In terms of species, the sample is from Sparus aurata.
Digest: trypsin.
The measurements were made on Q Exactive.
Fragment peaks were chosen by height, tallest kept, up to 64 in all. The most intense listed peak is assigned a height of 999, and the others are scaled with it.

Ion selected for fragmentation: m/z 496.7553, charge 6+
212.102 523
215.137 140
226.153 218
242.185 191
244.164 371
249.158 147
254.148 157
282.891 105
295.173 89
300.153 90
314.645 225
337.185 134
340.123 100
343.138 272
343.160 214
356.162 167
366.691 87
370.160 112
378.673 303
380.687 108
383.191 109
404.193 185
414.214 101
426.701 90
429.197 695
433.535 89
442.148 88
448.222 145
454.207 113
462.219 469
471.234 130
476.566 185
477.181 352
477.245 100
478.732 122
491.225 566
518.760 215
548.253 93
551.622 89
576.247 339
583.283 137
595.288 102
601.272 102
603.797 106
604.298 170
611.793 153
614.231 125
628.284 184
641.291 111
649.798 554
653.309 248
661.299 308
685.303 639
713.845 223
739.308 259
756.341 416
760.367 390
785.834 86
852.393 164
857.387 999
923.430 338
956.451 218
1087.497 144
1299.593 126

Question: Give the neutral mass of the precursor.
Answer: The neutral mass is 2974.488 Da, from (m/z − 1.00728) × 6.

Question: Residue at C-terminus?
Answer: K, that is, lysine.

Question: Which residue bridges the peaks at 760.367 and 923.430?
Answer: Gap 163.063: tyrosine (Y), residue mass 163.063.

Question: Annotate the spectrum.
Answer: y8 (857.387), y8++ (429.197), y6 (685.303), y4 (491.225), y12++ (649.798), PN internal (212.102), b8++ (462.219), y7 (756.341), b7 (760.367), y2 (244.164), SDHH internal (477.181), b8 (923.430), b6 (661.299), y7++ (378.673), y7-NH3 (739.308), b12-H2O++ (653.309), y5++ (314.645), y13++ (713.845), y9 (956.451), y2-H2O (226.153), b9++ (518.760), LK internal (242.185), y3 (404.193), y5 (628.284), b3-H2O (254.148), b11++ (611.793), y10 (1087.497), TL internal (215.137), b10++ (583.283), KPNM internal (471.234), y9++ (478.732), y7-NH3++ (370.160), y12-NH3++ (641.291), b7++ (380.687), y11++ (601.272), SDH internal (340.123), LEG internal (300.153), y12+++ (433.535), y15+++ (551.622), GHSC(cam) internal (442.148)

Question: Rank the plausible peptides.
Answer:
* ALSDHHVYLEGTLLKPNMVTAGHSC(cam)PK, 99%

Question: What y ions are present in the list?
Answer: y2, y3, y4, y5, y6, y7, y8, y9, y10, y11, y12, y13 and y15.

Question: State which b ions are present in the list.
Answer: b6, b7, b8, b9, b10 and b11.

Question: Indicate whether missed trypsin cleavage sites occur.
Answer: No, none.